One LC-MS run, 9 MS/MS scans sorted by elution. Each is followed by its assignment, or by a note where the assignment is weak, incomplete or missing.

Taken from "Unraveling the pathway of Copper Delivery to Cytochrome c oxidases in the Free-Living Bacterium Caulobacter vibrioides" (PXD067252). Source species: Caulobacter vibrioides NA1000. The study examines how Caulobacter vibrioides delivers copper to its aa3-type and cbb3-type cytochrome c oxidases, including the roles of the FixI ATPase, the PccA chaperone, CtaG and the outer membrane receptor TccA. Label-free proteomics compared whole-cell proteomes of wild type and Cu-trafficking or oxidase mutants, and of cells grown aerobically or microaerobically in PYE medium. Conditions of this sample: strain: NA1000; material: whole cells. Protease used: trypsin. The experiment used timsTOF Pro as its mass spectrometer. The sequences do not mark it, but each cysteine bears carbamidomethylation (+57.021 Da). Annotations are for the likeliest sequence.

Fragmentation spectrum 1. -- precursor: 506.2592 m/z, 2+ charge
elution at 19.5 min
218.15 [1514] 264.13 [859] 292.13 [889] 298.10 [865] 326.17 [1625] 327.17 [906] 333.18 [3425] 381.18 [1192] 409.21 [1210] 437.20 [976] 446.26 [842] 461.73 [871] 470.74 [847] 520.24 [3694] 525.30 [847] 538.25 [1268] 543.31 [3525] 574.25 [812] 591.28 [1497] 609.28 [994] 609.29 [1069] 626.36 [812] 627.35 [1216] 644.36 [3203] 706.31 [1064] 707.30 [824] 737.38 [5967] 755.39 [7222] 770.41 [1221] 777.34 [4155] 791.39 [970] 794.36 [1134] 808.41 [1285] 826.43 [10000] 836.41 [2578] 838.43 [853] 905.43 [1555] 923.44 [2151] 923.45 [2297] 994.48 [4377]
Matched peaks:
- y2+, 218.15
- y3+, 333.18
- y4+, 446.26
- y5+, 543.31
- y6+, 644.36
- y7+, 755.39
- y8+, 826.43
- y9++, 470.74
- b8+, 794.36
- y5-H2O+, 525.30
- y7-H2O+, 737.38
- y8-H2O+, 808.41
- y9-NH3+, 923.45
- y9-H2O++, 461.73
- b8-NH3+, 777.34
- int(PLD), 326.17
Ranking:
  ANAE(-h2o)TPLDAK, 0.85
  ANAET(-h2o)PLDAK, 0.05
Molecular formula: C43H70N12O16 | Theoretical neutral mass: 1010.5033 Da | Source protein: Pyruvate, phosphate dikinase (CCNA_01538, A0A0H3C7L8) | Order not fixed by the main ion series: A9-K10

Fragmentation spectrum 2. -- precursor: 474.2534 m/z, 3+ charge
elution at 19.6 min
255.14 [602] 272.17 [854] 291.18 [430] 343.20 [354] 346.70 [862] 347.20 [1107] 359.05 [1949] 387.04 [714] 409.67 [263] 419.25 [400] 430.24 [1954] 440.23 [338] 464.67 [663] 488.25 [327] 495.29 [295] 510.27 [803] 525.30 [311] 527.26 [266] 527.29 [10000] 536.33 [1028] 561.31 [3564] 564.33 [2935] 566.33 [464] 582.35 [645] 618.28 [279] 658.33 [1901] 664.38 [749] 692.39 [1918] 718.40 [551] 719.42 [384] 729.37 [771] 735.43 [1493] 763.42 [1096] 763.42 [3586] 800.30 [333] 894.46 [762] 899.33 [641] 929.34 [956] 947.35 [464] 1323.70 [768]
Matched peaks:
- y2+, 272.17
- y3+, 343.20
- y4+, 430.24
- y5+, 527.29
- y6+, 658.33
- y7+, 729.37
- y13+, 1323.70
- b6+, 564.33
- b7+, 692.39
- b7++, 346.70
- b8+, 763.42
- b9+, 894.46
- y2-NH3+, 255.14
- y5-NH3+, 510.27
- a6+, 536.33
- a8+, 735.43
Ranking:
  PARPAAQAMPSAPR, 0.99
Molecular formula: C60H101N21O17S | Theoretical neutral mass: 1419.7405 Da | Source protein: Cell cycle regulatory protein GcrA (gcrA, A0A0H3C9J4) | Order not fixed by the main ion series: A2-A6, P13-R14

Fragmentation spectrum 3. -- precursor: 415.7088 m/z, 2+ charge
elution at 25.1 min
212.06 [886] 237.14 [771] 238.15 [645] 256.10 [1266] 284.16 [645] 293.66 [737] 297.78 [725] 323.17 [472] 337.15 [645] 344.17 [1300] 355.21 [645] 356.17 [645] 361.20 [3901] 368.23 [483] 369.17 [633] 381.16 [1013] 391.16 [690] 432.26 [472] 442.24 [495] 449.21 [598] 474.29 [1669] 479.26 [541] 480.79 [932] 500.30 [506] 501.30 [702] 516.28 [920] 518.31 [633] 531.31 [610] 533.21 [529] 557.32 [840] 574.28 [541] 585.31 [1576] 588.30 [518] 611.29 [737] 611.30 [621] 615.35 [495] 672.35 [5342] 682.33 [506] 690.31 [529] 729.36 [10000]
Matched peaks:
- y2+, 361.20
- y3+, 474.29
- y4+, 557.32
- y5+, 672.35
- y6+, 729.36
- y2-NH3+, 344.17
Ranking:
  TGDT(-h2o)IWR, 0.85
  TGD(-h2o)TIWR, 0.05
Molecular formula: C37H55N11O11 | Theoretical neutral mass: 829.4083 Da | Source protein: Beta-barrel assembly machine (BAM) protein BamB (bamB, A0A0H3C8T6) | Order not fixed by the main ion series: W6-R7

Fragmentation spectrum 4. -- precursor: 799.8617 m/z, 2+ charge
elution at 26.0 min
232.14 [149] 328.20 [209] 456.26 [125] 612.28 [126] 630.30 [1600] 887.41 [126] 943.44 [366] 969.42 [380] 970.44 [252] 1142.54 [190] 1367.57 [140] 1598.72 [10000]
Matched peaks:
- y2+, 232.14
- y5+, 630.30
- b9+, 969.42
- b12+, 1367.57
- y5-H2O+, 612.28
- precursor+, 1598.72
Ranking:
  (pyro)-EALRDETGDPWDGR, 0.25

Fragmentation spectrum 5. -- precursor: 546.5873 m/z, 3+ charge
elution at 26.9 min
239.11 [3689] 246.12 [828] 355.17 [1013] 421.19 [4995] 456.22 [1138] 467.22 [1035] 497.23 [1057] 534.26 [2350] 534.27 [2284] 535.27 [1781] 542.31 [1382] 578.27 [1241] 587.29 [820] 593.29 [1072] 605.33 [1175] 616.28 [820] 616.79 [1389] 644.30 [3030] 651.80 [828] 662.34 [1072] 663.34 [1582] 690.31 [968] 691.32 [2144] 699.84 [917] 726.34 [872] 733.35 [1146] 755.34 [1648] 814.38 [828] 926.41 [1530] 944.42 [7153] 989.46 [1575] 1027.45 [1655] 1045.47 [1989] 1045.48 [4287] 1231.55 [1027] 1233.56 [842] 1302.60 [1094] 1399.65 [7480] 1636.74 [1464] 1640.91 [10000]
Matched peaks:
- y3+, 421.19
- y4+, 534.27
- y5+, 662.34
- y6+, 733.35
- y9+, 944.42
- y10+, 1045.47
- y11+, 1231.55
- y11++, 616.28
- y12+, 1302.60
- y12++, 651.80
- y13+, 1399.65
- b2+, 239.11
- b5+, 593.29
- y9-H2O+, 926.41
- y10-H2O+, 1027.45
- y13-H2O++, 691.32
- int(PAWT), 456.22
Ranking:
  THPAWTGGN(-nh3)AQLMDR, 0.45
  THPAWTGGNAQ(-nh3)LMDR, 0.25

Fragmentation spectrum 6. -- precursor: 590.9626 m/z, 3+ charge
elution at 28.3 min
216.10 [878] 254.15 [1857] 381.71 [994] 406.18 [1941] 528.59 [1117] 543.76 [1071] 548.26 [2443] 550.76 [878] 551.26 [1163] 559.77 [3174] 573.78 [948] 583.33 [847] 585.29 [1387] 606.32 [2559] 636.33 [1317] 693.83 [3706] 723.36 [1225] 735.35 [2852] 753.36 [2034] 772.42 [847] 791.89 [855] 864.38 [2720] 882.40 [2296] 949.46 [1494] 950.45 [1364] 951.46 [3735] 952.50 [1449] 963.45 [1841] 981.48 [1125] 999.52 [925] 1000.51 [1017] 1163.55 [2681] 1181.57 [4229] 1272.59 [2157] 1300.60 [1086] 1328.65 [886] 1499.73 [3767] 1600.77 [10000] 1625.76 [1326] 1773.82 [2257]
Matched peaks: none
Ranking: no reliable match

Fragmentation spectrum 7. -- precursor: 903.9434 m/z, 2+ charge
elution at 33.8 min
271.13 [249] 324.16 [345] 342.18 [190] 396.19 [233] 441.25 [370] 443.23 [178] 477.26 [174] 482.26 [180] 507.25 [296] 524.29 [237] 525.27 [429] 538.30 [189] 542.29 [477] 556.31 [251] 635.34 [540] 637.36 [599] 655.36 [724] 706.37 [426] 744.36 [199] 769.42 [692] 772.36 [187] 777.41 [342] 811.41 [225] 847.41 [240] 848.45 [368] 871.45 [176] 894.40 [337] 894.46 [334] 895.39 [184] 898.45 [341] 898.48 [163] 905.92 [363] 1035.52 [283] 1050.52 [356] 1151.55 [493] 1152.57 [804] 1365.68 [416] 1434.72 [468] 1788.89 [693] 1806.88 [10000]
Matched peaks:
- y7+, 769.42
- y8+, 898.45
- y9+, 1035.52
- y12+, 1434.72
- y15++, 847.41
- b7+, 772.36
- a7+, 744.36
- precursor+, 1806.88
Ranking:
  LSGDNVWHEPSPAEIR, 0.80

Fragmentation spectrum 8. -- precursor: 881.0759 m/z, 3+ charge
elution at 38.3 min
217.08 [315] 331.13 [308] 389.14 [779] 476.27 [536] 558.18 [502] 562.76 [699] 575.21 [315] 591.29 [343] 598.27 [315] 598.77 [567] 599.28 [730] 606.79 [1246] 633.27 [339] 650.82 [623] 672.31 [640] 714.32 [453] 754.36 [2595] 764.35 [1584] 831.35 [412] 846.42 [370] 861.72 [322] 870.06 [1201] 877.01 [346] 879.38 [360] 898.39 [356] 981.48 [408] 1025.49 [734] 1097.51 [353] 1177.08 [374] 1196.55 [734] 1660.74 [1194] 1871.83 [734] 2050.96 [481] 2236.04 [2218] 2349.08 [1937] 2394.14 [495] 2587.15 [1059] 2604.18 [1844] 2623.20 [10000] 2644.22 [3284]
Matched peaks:
- y4+, 476.27
- y5+, 591.29
- y6+, 754.36
- y8+, 981.48
- y10++, 599.28
- y18++, 1025.49
- y20+, 2236.04
- b11++, 606.79
- b12++, 672.31
- b15+, 1660.74
- b3-NH3+, 389.14
- b5-NH3+, 575.21
- b10-NH3++, 562.76
- b11-NH3++, 598.27
- b13-NH3++, 714.32
- b14-H2O++, 764.35
- b16-NH3++, 879.38
- b21-NH3+, 2349.08
Ranking:
  QYNGEGIQ(deam)HLAMTTDNIYDTVEK, 0.65
  QYN(deam)GEGIQHLAMTTDNIYDTVEK, 0.10

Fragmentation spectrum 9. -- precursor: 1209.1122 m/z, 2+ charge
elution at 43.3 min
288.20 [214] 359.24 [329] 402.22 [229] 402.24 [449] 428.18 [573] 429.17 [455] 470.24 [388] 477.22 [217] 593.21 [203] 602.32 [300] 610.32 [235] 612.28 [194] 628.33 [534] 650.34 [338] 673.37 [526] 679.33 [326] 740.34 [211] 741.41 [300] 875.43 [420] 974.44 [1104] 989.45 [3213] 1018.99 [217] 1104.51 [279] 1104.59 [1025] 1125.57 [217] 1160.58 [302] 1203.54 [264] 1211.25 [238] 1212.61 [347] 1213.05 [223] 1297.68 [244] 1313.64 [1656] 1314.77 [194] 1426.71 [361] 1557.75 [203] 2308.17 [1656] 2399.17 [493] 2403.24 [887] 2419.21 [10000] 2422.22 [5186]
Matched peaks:
- y9+, 974.44
- y12+, 1313.64
- y13+, 1426.71
- b6+, 628.33
- b7+, 741.41
- b10+, 1104.59
- b6-H2O+, 610.32
Ranking:
  IEQGTVLSYLPIQ(deam)PGDTVDSQR, 0.55